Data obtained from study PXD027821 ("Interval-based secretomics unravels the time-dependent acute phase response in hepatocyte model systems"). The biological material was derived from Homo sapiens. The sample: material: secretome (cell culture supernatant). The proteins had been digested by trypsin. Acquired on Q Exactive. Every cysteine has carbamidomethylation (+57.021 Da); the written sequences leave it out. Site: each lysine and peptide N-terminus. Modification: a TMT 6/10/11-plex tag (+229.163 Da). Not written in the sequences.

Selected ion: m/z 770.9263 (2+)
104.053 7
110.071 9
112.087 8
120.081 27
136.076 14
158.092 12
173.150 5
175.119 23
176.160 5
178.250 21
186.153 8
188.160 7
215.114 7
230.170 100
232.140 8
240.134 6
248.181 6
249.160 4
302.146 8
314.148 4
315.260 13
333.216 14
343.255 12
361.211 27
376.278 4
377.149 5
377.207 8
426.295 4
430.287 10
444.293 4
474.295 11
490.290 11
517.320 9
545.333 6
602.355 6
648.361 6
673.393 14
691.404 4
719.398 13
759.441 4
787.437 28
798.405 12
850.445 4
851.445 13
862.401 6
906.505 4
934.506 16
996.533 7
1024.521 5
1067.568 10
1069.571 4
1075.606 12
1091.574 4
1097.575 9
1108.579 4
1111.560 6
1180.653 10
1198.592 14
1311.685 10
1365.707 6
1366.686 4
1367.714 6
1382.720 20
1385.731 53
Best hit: MIAGANFYIVGR 99%
Molecular formula: C68[13C]4H114N17[15N]O17S
Monoisotopic mass: 1539.8435 Da
Explained intensity: 54%
Bond coverage: 10 of 11
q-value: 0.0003
Protein match: Bifunctional 3'-phosphoadenosine 5'-phosphosulfate synthase 2 (PAPSS2, O95340)
Protein's organism: Homo sapiens
Neutral mass: 1539.838 Da
Peak labels:
- imm M, 104.053
- imm R-17, 112.087
- imm F, 120.081
- imm Y, 136.076
- y(1)-17, 158.092
- y(1), 175.119
- y(2)-17, 215.114
- intact tag, 230.170
- y(2), 232.140
- internal AGAN, 314.148
- a(1), 333.216
- b(1), 361.211
- y(4), 444.293
- b(2), 474.295
- b(3), 545.333
- b(4), 602.355
- b(5), 673.393
- a(6), 759.441
- b(6), 787.437
- y(7)-17, 851.445
- a(7), 906.505
- b(7), 934.506
- y(9), 996.533
- y(10), 1067.568
- a(8), 1069.571
- b(8), 1097.575
- y(11), 1180.653